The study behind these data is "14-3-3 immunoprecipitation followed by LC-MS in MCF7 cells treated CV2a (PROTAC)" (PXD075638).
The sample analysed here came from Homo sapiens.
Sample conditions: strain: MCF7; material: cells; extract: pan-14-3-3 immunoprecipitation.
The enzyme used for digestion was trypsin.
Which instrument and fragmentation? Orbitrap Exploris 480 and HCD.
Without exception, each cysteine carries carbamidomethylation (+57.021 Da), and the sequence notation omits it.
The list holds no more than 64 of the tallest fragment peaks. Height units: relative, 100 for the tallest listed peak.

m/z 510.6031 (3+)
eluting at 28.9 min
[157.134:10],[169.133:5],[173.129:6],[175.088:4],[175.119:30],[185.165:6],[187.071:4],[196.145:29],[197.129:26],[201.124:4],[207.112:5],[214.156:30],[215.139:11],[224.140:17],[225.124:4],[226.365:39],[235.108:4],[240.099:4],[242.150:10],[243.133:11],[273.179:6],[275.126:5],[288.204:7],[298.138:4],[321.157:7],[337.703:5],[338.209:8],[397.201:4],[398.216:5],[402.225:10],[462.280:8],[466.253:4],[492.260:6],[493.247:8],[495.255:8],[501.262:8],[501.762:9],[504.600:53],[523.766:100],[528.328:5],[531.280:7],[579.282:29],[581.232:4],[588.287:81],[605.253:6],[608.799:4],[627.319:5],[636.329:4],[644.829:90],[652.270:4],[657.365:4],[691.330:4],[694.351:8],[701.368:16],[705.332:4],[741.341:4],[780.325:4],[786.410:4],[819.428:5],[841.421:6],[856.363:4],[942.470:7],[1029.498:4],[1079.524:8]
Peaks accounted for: 175.12 y1+, 273.18 y4++, 337.70 y5++, 402.23 y6++, 495.26 y8++, 523.77 y9++, 588.29 y10++, 644.83 y11++, 701.37 y12++, 242.15 b2+, 528.33 y4-NH3+, 657.37 y5-NH3+, 786.41 y6-NH3+, 1029.50 y9-NH3+, 579.28 y10-H2O++, 224.14 b2-H2O+, 225.12 b2-NH3+, 338.21 b3-NH3+, 214.16 a2+, 504.60 prec-H2O+++, 187.07 EG internal, 197.13 TL-H2O internal, 215.14 TL internal, 243.13 LE internal
Call: QLLEGGEEETLRR, 99%
Modifications: none
Chemical formula: C63H108N20O24
Matched intensity: 67%
Backbone bonds with an ion: 9 of 12
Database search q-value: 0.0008
Protein match: Unconventional myosin-Ic (MYO1C, O00159)
Protein positions: 242-254
Neutral mass: 1528.787 Da